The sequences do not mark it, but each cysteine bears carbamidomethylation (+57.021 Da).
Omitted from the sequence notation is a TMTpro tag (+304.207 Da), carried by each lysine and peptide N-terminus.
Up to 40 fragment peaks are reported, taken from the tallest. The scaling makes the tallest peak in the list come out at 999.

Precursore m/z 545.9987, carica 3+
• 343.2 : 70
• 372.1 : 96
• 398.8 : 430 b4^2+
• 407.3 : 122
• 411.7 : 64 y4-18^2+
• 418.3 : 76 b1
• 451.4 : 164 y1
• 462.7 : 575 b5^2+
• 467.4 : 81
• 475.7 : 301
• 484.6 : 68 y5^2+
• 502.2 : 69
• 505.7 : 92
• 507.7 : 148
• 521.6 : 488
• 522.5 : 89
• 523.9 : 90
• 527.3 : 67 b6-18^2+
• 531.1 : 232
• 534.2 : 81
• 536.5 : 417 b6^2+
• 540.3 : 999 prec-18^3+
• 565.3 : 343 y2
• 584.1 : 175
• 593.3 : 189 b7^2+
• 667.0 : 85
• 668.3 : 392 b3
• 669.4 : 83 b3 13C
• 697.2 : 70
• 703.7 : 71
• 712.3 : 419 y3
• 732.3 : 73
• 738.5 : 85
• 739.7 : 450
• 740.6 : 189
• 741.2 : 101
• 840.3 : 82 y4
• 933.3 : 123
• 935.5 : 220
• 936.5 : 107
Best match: ILHQQFNK
Match confidence: high
Lower-ranked matches: none
Mods: only the fixed ones; Elemental formula: C63[13C]14H124N16[15N]4O18; Calculated mass: 1634.9754 Da; Intensity explained: 54%; Source protein: Coiled-coil domain-containing protein 141 (CCDC141, Q6ZP82); Position in protein: 1050-1057; Precursor neutral mass: 1634.974 Da

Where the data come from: The sample comes from Homo sapiens. Protease for the digest: trypsin. Run on Orbitrap Fusion Lumos, fragmented with CID. MS2 resolution: low (0.5 m/z tolerance).